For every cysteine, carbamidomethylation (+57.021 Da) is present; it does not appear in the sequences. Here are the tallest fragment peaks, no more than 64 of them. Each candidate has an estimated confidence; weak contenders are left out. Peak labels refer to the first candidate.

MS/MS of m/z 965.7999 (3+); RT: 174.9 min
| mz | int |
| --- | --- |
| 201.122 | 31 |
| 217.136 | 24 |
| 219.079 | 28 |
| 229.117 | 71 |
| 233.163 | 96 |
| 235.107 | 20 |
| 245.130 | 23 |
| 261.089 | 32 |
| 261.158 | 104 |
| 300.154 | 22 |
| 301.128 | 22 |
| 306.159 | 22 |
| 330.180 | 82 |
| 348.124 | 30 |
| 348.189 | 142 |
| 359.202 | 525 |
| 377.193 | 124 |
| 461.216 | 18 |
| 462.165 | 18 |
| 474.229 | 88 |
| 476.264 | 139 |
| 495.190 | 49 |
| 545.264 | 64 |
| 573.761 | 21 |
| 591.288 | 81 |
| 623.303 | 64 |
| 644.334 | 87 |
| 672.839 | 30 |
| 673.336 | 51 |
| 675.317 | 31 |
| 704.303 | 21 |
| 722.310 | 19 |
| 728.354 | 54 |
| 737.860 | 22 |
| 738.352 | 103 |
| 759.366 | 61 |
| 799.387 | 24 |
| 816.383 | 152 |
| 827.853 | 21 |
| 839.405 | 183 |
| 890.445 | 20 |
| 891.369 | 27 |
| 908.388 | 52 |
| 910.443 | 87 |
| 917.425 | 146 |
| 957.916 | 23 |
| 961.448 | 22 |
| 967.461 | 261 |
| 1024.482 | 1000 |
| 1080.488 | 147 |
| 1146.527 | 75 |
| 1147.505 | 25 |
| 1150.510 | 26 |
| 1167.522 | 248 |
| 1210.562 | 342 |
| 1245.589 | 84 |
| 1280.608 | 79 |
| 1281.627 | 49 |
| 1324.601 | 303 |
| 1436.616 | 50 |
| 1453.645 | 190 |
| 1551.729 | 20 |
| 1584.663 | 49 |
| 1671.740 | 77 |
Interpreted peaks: y3 +PSR = 359.202, y4 +D = 474.229, y5 +A = 545.264, y6 +V = 644.334, y7 +D = 759.366, y8 +G = 816.383, y9 +T = 917.425, y10 +Y = 1080.488, y11 +S = 1167.522, y12 +I = 1280.608, y15 +EAA = 1551.729, b2 +ML = 245.130, b6 = 675.317, b10 = 961.448, b13 +AGG = 1146.527, b14 +V = 1245.589, y11-NH3 = 1150.510, b7-H2O = 728.354, b8-H2O = 799.387, a2 = 217.136, int(VEA) = 300.154
Putative IDs:
* MLLGMEAAGSAGGVVEAAISYTGDVADPSR [almost certain]
Modifications: none
Chemical formula: C122H199N33O44S2
Theoretical neutral mass: 2894.3790 Da
Error: -0.4 ppm
Matched intensity: 32%
Bond coverage: 16 of 29
Order not shown by the fragments: M1-L2, L3-E6, A7-S10, A11-G13, E16-A18, P28-R30

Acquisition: Taxonomy: Mus musculus. The sample: treatment: proximity labeling with Lamp1 bait. Proteolysis: trypsin. The spectra come from Q Exactive, and fragmentation was by HCD.